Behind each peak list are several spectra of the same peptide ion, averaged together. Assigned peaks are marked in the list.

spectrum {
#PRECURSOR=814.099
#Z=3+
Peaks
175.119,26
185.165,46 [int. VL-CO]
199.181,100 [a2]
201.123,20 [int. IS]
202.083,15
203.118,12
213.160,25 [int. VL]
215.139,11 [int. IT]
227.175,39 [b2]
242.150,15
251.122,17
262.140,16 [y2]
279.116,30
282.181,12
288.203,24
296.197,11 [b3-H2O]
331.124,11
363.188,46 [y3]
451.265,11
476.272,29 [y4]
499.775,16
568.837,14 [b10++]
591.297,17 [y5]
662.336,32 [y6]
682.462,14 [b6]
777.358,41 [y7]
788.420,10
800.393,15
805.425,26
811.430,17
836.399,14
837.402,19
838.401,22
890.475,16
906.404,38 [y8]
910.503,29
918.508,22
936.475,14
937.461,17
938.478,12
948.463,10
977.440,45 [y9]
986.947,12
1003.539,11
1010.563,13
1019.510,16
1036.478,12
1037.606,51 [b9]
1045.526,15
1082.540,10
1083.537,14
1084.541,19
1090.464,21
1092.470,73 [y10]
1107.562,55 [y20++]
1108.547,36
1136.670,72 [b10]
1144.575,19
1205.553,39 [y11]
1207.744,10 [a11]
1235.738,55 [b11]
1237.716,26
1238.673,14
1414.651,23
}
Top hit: LISVLRPEEVVLDAEDADITDK
Confidence in the match: 0.99
Competing matches: none
Formula: C106H178N26O39; Theoretical neutral mass: 2439.2744 Da

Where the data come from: This one is from Escherichia coli. Fragmentation was carried out by HCD.